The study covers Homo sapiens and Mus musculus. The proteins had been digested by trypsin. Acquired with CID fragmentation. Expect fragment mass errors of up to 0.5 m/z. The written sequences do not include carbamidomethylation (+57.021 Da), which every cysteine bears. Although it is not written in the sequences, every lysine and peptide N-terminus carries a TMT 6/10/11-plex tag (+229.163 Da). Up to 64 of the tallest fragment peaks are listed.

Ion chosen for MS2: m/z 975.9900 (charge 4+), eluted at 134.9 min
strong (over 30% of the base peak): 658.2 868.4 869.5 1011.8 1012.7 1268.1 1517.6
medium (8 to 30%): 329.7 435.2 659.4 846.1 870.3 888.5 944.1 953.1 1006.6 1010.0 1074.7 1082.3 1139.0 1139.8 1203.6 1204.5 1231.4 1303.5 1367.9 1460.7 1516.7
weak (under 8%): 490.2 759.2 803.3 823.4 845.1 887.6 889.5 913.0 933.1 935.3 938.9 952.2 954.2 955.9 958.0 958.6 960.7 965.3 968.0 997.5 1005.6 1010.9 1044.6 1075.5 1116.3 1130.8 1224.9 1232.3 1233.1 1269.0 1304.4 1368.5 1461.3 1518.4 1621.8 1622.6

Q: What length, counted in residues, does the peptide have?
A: A total of 29 residues.

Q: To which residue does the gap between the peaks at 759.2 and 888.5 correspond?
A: Observed difference: 129.3. Matching residue: glutamate (E). Residue mass: 129.0.

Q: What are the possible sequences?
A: AEVTEEVEDGKEEDEEEEAENALPIPANK - 99%

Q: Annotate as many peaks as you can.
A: 868.4 -> y6; 869.5 -> y6 iso1; 1268.1 -> b18^2; 1517.6 -> b23^2; 658.2 -> y4; 1139.0 -> b16^2; 1203.6 -> b17^2 or a9; 1074.7 -> b15^2; 888.5 -> b6; 1460.7 -> b22^2; 1303.5 -> b19^2; 1010.0 -> b14^2; 435.2 -> y6^2; 1367.9 -> b20^2; 1231.4 -> b9; 329.7 -> y4^2; 823.4 -> b11^2; 933.1 -> y15-18^2; 889.5 -> b6 iso1; 1232.3 -> b9 iso1; 490.2 -> y2; 759.2 -> b5

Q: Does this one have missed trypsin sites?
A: Number missed: 1, directly after K11.

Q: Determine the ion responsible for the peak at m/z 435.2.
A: m/z 435.2 is assigned as y6^2, that is, the last 6 residues (PIPANK), charge 2+.

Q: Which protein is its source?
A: STE20-like serine/threonine-protein kinase (Slk, O54988, Mus musculus), residues 309 to 337.

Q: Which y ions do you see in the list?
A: y2, y4 and y6.